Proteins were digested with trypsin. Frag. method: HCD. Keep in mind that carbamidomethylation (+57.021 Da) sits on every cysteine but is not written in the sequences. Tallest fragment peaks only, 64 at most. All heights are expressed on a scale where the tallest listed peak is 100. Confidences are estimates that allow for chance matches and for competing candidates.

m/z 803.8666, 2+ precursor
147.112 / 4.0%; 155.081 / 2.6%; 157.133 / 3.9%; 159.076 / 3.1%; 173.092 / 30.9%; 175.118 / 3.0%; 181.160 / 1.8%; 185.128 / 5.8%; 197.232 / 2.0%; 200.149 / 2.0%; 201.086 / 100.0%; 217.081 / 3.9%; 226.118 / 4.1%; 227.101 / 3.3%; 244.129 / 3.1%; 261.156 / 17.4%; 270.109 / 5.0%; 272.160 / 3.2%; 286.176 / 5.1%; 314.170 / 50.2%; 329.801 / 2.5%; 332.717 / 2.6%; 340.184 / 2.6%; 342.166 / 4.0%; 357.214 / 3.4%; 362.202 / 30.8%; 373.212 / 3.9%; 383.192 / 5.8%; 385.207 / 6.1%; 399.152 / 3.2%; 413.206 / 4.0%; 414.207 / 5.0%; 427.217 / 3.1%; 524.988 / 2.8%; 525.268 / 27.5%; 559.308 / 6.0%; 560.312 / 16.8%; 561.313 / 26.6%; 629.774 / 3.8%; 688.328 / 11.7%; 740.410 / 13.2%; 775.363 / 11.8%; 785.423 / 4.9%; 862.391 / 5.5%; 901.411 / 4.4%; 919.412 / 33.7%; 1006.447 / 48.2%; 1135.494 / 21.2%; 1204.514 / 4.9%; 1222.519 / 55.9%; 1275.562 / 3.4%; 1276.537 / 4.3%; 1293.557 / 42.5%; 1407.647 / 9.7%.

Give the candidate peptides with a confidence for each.
AELASESGSSYYTNK
Reliability: confident

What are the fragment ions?
m/z 147.11: y_1
m/z 157.13: internal LA-28
m/z 159.08: internal AS
m/z 173.09: a_2
m/z 185.13: internal LA
m/z 201.09: b_2
m/z 217.08: internal SE
m/z 244.13: y_2-17
m/z 261.16: y_2
m/z 272.16: internal LAS
m/z 286.18: a_3
m/z 314.17: b_3
m/z 357.21: a_4
m/z 362.20: y_3
m/z 385.21: b_4
m/z 525.27: y_4
m/z 775.36: y_6
m/z 862.39: y_7
m/z 901.41: y_8-18
m/z 1006.45: y_9
m/z 1135.49: y_10
m/z 1204.51: y_11-18
m/z 1222.52: y_11
m/z 1275.56: y_12-18
m/z 1276.54: y_12-17
m/z 1293.56: y_12

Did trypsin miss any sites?
None were missed.

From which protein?
Putative hemagglutinin/hemolysin-related protein (Bd0688, Q6MQ00, Bdellovibrio bacteriovorus), residues 36 to 50.

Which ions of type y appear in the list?
y1, y2, y3, y4, y6, y7, y9, y10, y11 and y12.

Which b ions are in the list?
b2, b3 and b4.